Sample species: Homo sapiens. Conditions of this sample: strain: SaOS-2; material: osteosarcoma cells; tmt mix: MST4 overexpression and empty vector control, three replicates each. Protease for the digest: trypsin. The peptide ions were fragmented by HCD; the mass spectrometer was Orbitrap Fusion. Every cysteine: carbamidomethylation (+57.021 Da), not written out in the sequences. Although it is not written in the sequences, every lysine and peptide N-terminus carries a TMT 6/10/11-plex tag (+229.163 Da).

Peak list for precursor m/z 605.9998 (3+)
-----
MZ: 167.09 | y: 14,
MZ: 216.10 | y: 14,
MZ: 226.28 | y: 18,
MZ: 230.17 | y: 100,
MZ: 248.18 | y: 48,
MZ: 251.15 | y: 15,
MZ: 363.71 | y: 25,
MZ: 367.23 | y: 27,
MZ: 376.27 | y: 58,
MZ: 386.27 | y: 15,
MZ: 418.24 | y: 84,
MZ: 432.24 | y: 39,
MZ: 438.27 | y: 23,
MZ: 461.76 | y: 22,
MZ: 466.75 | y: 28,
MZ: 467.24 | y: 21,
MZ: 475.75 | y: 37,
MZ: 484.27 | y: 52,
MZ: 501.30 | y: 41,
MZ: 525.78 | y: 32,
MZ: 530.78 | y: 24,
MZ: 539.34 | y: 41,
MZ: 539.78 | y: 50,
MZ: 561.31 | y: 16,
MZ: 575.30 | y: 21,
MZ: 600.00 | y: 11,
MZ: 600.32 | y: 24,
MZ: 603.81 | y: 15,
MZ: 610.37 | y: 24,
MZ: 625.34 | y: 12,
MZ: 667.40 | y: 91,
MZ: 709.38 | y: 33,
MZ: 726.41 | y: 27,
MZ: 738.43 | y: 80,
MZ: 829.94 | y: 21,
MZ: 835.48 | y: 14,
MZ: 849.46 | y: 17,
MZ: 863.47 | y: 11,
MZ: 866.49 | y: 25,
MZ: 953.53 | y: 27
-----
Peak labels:
216.10 → internal SQ
230.17 → intact tag
251.15 → b2++
363.71 → b5++
376.27 → y1
386.27 → b1
432.24 → b6++
466.75 → b7-H2O++
467.24 → b7-NH3++
475.75 → b7++
484.27 → b2-NH3
501.30 → b2
530.78 → b8-H2O++
539.34 → y2
539.78 → b8++
575.30 → b9++
600.00 → p-H2O+++
600.32 → p-NH3+++
603.81 → b10++
610.37 → y3
667.40 → y4
709.38 → b5-NH3
726.41 → b5
738.43 → y5
835.48 → a6
849.46 → y6-NH3
863.47 → b6
866.49 → y6
953.53 → y7
Peptide call: RDPAGHSQAGAYK
P(correct): 99%
Chemical formula: C73[13C]8H128N22[15N]2O23
Theoretical neutral mass: 1814.9793 Da
Share of listed intensity explained: 76%
Bonds covered: 10 of 12
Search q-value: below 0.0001
Precursor neutral mass: 1814.978 Da